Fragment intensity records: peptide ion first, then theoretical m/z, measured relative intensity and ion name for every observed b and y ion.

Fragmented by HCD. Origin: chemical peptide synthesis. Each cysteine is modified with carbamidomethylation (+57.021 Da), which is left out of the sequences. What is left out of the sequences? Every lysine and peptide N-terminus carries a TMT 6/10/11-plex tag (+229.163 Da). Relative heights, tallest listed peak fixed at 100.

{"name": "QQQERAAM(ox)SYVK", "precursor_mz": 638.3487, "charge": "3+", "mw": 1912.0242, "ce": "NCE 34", "msms": [[319.71, 4, "y3++"], [358.23, 55, "b1+"], [376.28, 100, "y1+"], [436.74, 19, "y5++"], [450.25, 63, "b5++"], [475.34, 95, "y2+"], [485.77, 19, "b6++"], [486.29, 26, "b2+"], [521.29, 18, "b7++"], [585.83, 55, "y8++"], [594.80, 20, "b8++"], [614.35, 39, "b3+"], [650.35, 14, "y9++"], [714.38, 15, "y10++"], [719.85, 16, "b10++"], [725.44, 74, "y4+"], [743.39, 35, "b4+"], [769.39, 30, "b11++"], [778.41, 46, "y11++"], [872.47, 10, "y5+"], [1014.55, 8, "y7+"]]}

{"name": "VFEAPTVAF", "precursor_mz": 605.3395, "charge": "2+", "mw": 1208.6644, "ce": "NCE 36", "msms": [[166.09, 24, "y1+"], [237.12, 11, "y2+"], [329.24, 14, "b1+"], [476.31, 13, "b2+"], [605.35, 62, "b3+"], [676.39, 100, "b4+"], [773.44, 6, "b5+"], [874.49, 50, "b6+"], [973.56, 6, "b7+"], [1044.59, 2, "b8+"]]}

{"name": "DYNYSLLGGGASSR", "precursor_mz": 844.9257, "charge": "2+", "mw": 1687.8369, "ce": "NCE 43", "msms": [[175.12, 43, "y1+"], [262.15, 11, "y2+"], [345.20, 100, "b1+"], [349.18, 6, "y3+"], [420.22, 4, "y4+"], [477.24, 5, "y5+"], [508.26, 27, "b2+"], [534.26, 6, "y6+"], [591.28, 18, "y7+"], [622.30, 53, "b3+"], [704.37, 13, "y8+"], [785.37, 22, "b4+"], [817.45, 8, "y9+"], [872.40, 34, "b5+"], [904.48, 11, "y10+"], [985.48, 10, "b6+"], [1067.55, 7, "y11+"], [1098.57, 3, "b7+"], [1181.59, 3, "y12+"], [1344.65, 9, "y13+"]]}

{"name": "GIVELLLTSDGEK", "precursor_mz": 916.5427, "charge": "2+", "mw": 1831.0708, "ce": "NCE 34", "msms": [[287.19, 17, "b1+"], [376.28, 36, "y1+"], [400.28, 43, "b2+"], [499.34, 35, "b3+"], [505.32, 7, "y2+"], [562.34, 100, "y3+"], [628.39, 63, "b4+"], [677.37, 11, "y4+"], [741.47, 57, "b5+"], [764.40, 31, "y5+"], [854.55, 66, "b6+"], [865.45, 56, "y6+"], [967.64, 42, "b7+"], [978.53, 46, "y7+"], [1068.69, 15, "b8+"], [1091.61, 29, "y8+"], [1204.70, 18, "y9+"], [1270.75, 34, "b10+"], [1333.74, 19, "y10+"], [1432.81, 15, "y11+"], [1456.81, 8, "b12+"], [1545.89, 5, "y12+"]]}